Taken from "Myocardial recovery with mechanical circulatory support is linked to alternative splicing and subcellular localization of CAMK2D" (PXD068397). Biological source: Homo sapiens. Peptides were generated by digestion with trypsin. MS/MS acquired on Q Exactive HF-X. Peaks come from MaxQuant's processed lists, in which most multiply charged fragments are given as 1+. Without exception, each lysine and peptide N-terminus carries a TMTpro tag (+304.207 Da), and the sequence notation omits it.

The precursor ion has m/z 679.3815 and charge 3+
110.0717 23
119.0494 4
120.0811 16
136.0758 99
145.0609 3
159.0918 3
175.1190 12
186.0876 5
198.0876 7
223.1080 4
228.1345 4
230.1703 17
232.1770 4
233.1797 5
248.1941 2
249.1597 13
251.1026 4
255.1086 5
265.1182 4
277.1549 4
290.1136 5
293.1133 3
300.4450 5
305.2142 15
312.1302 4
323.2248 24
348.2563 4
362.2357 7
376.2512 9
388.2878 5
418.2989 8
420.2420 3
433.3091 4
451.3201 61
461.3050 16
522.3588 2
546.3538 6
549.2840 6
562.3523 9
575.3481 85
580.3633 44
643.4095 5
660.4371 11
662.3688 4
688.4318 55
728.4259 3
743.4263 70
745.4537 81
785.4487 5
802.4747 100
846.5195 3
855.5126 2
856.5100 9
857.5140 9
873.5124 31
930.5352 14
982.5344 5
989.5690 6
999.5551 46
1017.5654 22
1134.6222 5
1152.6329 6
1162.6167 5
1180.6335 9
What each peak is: 451.3201 -> y1 +K, 580.3633 -> y2 +E, 743.4263 -> y3 +Y, 856.5100 -> y4 +I, 362.2357 -> b1 +G, 461.3050 -> b2 +V, 575.3481 -> b3 +N, 688.4318 -> b4 +I, 745.4537 -> b5 +G, 802.4747 -> b6 +G, 873.5124 -> b7 +A, 930.5352 -> b8 +G, 1017.5654 -> b9 +S, 1180.6335 -> b10 +Y, 562.3523 -> y2-18, 420.2420 -> y4-17^2+, 728.4259 -> b5-17, 785.4487 -> b6-17, 999.5551 -> b9-18, 1162.6167 -> b10-18, 433.3091 -> a2, 660.4371 -> a4, 989.5690 -> a9, 1152.6329 -> a10, 145.0609 -> GS internal, 186.0876 -> GGA internal, 223.1080 -> SY-28 internal, 228.1345 -> NI internal, 249.1597 -> YI-28 internal, 251.1026 -> SY internal, 265.1182 -> YE-28 internal, 277.1549 -> YI internal, 293.1133 -> YE internal, 136.0758 -> Y immonium, 305.2142 -> tag ion, 857.5140 -> y4 iso1
Peptide matches:
* GVNIGGAGSYIYEK - 99%
Modifications: only the fixed ones | Calculated monoisotopic mass: 2035.1235 Da | Precursor mass error: -0.4 ppm | Bonds covered: 13 of 13 | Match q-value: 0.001 | From protein: Cysteine-rich protein 2 (CRIP2, P52943) | Neutral mass: 2035.123 Da